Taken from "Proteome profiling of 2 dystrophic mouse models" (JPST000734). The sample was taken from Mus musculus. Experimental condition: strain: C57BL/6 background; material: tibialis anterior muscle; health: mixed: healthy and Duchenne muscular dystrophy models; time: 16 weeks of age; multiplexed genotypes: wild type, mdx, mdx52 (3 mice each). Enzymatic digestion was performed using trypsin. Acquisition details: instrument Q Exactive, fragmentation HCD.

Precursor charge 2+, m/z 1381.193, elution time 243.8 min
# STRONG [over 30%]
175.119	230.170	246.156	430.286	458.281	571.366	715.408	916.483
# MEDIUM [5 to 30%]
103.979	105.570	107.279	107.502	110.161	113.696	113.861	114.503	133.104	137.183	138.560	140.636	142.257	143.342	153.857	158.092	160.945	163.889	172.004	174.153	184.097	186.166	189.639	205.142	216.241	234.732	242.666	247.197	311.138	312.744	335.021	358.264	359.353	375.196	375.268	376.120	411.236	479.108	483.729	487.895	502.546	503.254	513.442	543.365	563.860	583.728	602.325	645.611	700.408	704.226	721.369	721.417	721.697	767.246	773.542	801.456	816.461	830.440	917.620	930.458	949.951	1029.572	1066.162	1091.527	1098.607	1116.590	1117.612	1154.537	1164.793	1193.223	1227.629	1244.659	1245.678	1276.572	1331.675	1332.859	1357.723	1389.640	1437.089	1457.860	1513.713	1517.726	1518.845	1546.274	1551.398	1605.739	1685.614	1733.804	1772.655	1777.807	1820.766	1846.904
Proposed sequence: [TMT6plex]-K[Succinyl]LETDISQIQGEMEDIVQEAR, probability 90%
PTMs: a TMT 6/10/11-plex tag on the N-terminus and succinylation on K1; Elemental formula: C113[13C]4H194N29[15N]O44S; Calculated mass: 2760.3690 Da; Explained intensity: 54%; Cleavages seen: 16 of 20; Neutral mass: 2760.371 Da; Order not shown by the fragments: I9-Q10, G11-E14
Ion assignments:
y1-NH3	158.092
y1	175.119
whole tag	230.170
y2	246.156
y3	375.196
MED internal	376.120
a1	430.286
b1	458.281
y4	503.254
a2	543.365
b2	571.366
y5	602.325
b3	700.408
y6	715.408
b4	801.456
y7	830.440
b5	916.483
b6	1029.572
b7	1116.590
b7+i	1117.612
b8-NH3	1227.629
b8	1244.659
b8+i	1245.678
y11	1276.572
y13	1517.726